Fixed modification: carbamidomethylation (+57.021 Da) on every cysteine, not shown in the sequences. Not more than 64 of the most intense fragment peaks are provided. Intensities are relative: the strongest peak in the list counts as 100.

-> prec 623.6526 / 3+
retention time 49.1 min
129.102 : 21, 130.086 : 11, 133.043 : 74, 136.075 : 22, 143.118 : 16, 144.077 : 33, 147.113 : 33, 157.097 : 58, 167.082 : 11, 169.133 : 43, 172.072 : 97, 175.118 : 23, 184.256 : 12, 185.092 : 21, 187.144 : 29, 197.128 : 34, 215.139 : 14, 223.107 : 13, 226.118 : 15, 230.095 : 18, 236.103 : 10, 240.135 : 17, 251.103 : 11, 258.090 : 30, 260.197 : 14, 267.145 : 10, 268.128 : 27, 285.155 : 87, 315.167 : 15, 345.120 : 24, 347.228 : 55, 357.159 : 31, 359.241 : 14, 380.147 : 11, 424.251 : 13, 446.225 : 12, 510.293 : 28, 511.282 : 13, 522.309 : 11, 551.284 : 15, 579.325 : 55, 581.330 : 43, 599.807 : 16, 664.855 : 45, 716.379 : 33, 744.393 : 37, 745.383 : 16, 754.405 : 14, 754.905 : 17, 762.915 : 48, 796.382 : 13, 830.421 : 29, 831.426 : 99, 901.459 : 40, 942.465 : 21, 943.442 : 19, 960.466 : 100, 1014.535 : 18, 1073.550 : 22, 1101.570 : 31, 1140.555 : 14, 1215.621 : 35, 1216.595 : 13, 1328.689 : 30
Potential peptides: {"SPCPVLNSLANHGYIAR": 0.99}
Chemical formula: C81H129N25O24S
Monoisotopic mass: 1867.9363 Da
Cleavages seen: 13 of 16
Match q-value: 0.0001
From protein: Heme haloperoxidase family profile domain-containing protein (ASPBRDRAFT_192007, A0A1L9UVW2)
Residues: 18-34
Species: Aspergillus brasiliensis
Neutral mass: 1867.936 Da
Residues whose order the peaks leave open: S1-P2, P4-V5, I15-A16
Identified fragments: 133.04 -> imm C(cam) | 136.08 -> imm Y | 157.10 -> a2 | 167.08 -> b2-H2O | 175.12 -> y1 | 185.09 -> b2 | 315.17 -> int. LNS | 345.12 -> b3 | 357.16 -> int. CPV | 359.24 -> y3 | 424.25 -> int. PVLN | 511.28 -> int. PVLNS | 522.31 -> y4 | 551.28 -> y10(2+) | 579.33 -> y5 | 599.81 -> y11-NH3(2+) | 664.86 -> y12(2+) | 716.38 -> y6 | 754.41 -> y14-NH3(2+) | 754.91 -> y14-NH3(2+) 13C | 762.92 -> y14(2+) | 830.42 -> y7 | 901.46 -> y8 | 1014.54 -> y9 | 1101.57 -> y10 | 1215.62 -> y11 | 1328.69 -> y12
Likely co-fragmented peptide: NGLESYAYSLK (2+), giving 147.11 -> y1 | 172.07 -> b2 | 260.20 -> y2 | 285.16 -> b3 | 347.23 -> y3 | 510.29 -> y4 | 581.33 -> y5 | 744.39 -> y6 | 831.43 -> y7 | 960.47 -> y8 | 1073.55 -> y9

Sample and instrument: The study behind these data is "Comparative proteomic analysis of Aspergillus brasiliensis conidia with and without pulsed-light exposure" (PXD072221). The biological material was derived from Aspergillus brasiliensis CBS 101740. Shotgun proteomics compared Aspergillus brasiliensis conidia exposed to a high-fluence pulsed-light treatment (xenon lamp) with untreated conidia, to assess molecular alterations such as oxidative damage. Four biological replicates per condition, label-free. The sample: strain: CBS 101740; material: conidia; treatment: untreated control; dose: 0 J/cm2. The digest was prepared with trypsin. These spectra were measured on Q Exactive HF.